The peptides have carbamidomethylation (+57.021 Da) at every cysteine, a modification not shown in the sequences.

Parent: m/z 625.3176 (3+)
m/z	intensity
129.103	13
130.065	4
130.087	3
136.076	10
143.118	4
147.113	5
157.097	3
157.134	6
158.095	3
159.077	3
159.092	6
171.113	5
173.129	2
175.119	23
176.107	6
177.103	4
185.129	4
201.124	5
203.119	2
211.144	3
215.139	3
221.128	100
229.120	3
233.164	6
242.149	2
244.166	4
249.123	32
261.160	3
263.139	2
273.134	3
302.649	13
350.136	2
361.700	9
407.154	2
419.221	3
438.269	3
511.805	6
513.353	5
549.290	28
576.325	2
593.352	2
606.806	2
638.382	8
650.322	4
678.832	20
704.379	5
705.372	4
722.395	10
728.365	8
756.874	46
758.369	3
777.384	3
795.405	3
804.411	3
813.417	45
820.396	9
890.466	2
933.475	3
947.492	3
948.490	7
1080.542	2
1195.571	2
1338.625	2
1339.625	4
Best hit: TFLGVGSDFIDEYVRR
Conf.: very strong
Close rivals: -
Modified residues: none | Formula: C85H128N22O26 | Monoisotopic mass: 1872.9370 Da | Share of listed intensity explained: 78% | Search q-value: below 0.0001
Peak annotations:
- int GV-CO, 129.10
- immonium Y, 136.08
- int LG-CO, 143.12
- int GV, 157.10
- y1-NH3, 158.10
- int LG, 171.11
- y1, 175.12
- int ID-CO, 201.12
- a2, 221.13
- int ID, 229.12
- int FL-CO, 233.16
- b2, 249.12
- int FL, 261.16
- int YV, 263.14
- int SDF, 350.14
- y5++, 361.70
- int GSDF, 407.15
- y8++, 549.29
- y4-NH3, 576.33
- y4, 593.35
- y9++, 606.81
- y10++, 650.32
- y11++, 678.83
- y5-H2O, 704.38
- y5-NH3, 705.37
- y5, 722.40
- y12++, 728.37
- y13++, 756.87
- b8, 777.38
- y14-H2O++, 804.41
- y14++, 813.42
- y6-NH3, 820.40
- y7-NH3, 933.48
- y8-NH3, 1080.54
- y9-NH3, 1195.57
- y11-NH3, 1339.63

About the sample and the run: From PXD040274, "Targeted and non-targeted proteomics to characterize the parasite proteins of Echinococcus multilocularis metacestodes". Taxon: Echinococcus multilocularis. Sample conditions: material: metacestode vesicle tissue; method: nanoLC C18, Q Exactive, data-dependent label-free. Protease: trypsin. Fragmented using HCD.